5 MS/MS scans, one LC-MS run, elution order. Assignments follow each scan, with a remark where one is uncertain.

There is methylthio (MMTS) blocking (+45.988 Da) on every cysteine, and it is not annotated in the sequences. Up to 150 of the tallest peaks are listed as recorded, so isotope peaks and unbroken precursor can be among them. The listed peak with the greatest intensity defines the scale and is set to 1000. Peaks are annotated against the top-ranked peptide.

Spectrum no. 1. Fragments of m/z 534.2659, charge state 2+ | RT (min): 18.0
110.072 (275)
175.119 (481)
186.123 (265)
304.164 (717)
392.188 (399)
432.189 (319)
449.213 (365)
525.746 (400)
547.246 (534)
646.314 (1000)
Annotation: y1 175.119 | y2 304.164 | y4 547.246 | y5 646.314 | y6++ 392.188 | y7++ 449.213 | prec-NH3++ 525.746 | imm(H) 110.072
What it could be:
1. VANHVNEER | 95%

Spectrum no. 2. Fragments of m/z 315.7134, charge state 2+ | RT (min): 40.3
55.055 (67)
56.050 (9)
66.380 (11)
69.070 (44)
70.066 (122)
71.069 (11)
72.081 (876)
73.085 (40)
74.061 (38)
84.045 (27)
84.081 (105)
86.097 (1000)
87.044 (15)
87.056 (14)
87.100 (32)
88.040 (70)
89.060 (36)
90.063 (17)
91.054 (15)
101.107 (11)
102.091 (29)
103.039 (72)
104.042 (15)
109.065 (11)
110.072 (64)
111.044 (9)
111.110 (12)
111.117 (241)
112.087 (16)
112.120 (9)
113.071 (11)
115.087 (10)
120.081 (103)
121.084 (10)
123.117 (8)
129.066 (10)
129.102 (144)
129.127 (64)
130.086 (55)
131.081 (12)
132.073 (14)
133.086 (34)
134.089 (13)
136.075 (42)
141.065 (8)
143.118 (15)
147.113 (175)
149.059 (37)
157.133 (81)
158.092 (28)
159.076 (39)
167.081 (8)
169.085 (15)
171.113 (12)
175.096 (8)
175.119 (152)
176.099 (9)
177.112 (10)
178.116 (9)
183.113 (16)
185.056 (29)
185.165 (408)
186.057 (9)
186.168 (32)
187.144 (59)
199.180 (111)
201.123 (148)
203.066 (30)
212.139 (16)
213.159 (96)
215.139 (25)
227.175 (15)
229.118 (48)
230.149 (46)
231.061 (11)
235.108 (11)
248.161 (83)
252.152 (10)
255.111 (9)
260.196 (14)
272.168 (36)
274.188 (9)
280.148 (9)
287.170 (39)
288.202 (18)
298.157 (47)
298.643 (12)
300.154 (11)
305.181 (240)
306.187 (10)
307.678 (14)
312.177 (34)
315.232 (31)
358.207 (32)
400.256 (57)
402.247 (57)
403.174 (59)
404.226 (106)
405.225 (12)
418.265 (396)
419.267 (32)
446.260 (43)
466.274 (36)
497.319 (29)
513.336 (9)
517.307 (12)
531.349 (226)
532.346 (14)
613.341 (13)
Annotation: no assignments
What it could be: unidentified

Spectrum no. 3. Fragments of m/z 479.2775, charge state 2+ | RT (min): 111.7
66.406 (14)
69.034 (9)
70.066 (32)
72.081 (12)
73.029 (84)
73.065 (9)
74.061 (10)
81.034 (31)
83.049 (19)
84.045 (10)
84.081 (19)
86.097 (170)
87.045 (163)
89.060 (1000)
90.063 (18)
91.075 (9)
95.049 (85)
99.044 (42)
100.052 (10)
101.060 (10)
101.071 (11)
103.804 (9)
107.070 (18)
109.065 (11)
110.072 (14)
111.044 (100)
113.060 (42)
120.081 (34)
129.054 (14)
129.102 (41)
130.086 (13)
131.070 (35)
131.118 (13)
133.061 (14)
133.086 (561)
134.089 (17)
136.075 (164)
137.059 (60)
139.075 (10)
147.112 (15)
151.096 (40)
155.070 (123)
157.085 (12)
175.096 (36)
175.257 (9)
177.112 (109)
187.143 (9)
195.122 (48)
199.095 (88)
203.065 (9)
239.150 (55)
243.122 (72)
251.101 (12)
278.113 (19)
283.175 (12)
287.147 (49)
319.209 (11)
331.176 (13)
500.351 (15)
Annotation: no assignments
What it could be: unidentified

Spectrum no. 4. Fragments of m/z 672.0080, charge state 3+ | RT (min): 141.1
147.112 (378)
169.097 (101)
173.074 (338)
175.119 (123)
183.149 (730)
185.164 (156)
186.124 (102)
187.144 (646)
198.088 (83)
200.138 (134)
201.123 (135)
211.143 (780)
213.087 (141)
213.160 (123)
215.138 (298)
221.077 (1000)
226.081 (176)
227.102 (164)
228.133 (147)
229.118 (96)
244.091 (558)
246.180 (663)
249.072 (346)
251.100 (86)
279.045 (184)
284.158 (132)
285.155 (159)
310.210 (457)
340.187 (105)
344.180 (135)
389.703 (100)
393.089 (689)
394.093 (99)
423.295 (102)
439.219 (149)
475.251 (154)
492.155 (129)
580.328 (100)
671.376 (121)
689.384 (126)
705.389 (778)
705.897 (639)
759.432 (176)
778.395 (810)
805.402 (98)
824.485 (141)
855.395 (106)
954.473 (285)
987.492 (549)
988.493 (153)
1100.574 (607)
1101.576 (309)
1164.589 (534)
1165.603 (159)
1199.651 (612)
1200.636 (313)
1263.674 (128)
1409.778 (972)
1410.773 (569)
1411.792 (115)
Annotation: no assignments
What it could be: none found

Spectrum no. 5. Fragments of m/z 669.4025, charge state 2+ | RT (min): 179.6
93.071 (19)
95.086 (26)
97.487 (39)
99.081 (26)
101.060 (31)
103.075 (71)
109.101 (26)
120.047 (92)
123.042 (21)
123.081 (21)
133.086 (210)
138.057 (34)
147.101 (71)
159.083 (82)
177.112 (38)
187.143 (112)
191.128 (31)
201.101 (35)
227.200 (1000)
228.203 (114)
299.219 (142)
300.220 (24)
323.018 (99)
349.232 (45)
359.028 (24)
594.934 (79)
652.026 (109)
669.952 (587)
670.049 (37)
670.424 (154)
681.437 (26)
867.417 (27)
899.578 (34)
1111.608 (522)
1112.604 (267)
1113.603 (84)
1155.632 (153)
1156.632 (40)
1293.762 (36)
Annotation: no assignments
What it could be: no reliable match

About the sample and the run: The sample is from Saccharomyces cerevisiae. Recorded for this sample: material: whole cell lysate, affinity pulldown eluate; medium: YPD; time: mid-exponential phase. Protease: trypsin. Measured on Q Exactive.